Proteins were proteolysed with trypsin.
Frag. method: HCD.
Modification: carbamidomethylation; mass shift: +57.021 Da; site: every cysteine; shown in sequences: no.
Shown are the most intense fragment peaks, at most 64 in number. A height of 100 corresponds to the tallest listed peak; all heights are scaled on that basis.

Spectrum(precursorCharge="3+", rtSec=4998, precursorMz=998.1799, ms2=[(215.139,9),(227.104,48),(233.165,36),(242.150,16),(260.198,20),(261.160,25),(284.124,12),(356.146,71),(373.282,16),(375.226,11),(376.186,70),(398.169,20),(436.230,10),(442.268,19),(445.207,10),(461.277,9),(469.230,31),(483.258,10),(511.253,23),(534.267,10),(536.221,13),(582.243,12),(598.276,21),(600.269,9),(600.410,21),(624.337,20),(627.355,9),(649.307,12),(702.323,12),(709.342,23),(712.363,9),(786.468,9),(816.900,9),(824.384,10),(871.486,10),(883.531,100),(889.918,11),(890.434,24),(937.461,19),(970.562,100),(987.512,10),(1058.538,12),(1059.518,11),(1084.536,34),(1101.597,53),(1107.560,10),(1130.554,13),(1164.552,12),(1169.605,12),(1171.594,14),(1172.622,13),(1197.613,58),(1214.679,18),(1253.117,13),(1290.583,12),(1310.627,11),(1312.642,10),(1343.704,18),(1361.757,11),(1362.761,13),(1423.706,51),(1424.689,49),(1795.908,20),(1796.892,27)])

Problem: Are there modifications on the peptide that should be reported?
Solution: No reportable modification.

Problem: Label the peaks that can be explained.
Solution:
- y2 +LK, 260.20
- y3 +L, 373.28
- y5 +NI, 600.41
- y7 +AD, 786.47
- y8 +P, 883.53
- y8^2, 442.27
- y9 +S, 970.56
- y10 +M, 1101.60
- y11 +L, 1214.68
- y12 +E, 1343.70
- y16, 1795.91
- y21^2, 1172.62
- b2 +IF, 261.16
- b3 +D, 376.19
- b5 +IC, 649.31
- b7 +LQ, 890.43
- b9 +GH, 1084.54
- b10 +L, 1197.61
- b12 +PE, 1423.71
- b12^2, 712.36
- b15^2 +PEE, 889.92
- b23^2, 1310.63
- y20-NH3^2, 1107.56
- b14-NH3^2, 816.90
- b16-H2O^2, 937.46
- b20-H2O^2, 1130.55
- a2, 233.17
- internal-PE, 227.10
- internal-LQ, 242.15
- internal-PAD, 284.12
- internal-EPE, 356.15
- internal-PADN, 398.17
- internal-LQGH, 436.23
- internal-PEEL, 469.23
- internal-PADNI, 511.25
- internal-FDIC, 536.22
- internal-PEPEE, 582.24
- internal-PEELM, 600.27
- internal-PADNIL, 624.34

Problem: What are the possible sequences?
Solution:
1) IFDICLQGHLPEPEELMSPADNILLK | 0.99

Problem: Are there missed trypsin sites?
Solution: No missed cleavages.